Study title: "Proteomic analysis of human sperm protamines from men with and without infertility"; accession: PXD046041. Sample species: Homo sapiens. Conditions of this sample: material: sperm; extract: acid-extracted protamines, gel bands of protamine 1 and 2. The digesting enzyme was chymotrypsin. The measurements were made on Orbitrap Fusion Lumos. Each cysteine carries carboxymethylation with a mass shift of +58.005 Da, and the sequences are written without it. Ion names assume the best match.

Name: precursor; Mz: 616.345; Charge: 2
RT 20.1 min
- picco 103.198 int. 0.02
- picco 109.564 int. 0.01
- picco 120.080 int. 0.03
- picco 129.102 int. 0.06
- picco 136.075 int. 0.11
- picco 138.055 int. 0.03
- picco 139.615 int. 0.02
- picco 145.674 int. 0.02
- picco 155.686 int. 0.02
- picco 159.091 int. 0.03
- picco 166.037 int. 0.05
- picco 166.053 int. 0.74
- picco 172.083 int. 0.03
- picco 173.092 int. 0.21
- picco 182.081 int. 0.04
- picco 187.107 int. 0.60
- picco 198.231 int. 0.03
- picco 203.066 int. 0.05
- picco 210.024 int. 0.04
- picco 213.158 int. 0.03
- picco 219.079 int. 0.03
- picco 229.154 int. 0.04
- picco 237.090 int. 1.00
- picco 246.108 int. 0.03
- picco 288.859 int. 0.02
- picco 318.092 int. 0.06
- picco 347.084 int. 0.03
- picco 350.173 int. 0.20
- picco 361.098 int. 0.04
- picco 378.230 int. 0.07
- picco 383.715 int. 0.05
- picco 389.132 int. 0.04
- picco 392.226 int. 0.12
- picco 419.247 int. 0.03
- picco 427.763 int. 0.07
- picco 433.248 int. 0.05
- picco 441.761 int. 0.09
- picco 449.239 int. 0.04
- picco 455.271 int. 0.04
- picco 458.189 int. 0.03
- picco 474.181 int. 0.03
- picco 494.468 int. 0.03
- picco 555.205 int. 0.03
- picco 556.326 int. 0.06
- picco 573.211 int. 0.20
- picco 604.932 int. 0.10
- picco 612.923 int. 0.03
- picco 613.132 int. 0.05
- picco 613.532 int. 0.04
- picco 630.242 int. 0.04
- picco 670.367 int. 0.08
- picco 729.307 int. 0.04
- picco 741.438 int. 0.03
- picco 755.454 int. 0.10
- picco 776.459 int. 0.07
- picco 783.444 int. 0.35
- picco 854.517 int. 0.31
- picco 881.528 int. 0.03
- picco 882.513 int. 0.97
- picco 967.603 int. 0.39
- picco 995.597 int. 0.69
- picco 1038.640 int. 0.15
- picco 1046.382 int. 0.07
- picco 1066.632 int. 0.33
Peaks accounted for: 166.053: y(1) +M[Oxidation]; 237.090: y(2) +A; 350.173: y(3) +I; 449.239: y(4) +V; 455.271: b(4); 670.367: b(6) +TN; 783.444: b(7) +L; 392.226: b(7)++; 882.513: b(8) +V; 441.761: b(8)++; 995.597: b(9) +I; 1066.632: b(10) +A; 173.092: y(2)-CH4SO; 219.079: y(2)-H2O; 383.715: b(7)-NH3++; 433.248: b(8)-NH3++; 755.454: a(7); 854.517: a(8); 967.603: a(9); 1038.640: a(10); 213.158: int LV
Best hit: ANRLTNLVIAM[Oxidation] (prob. 0.99)
Cleavages seen: 6 of 10 | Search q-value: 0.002 | Protein: A-kinase anchor protein 3 (AKAP3, O75969) | Location: 128-138 | Termini: one end was not made by the enzyme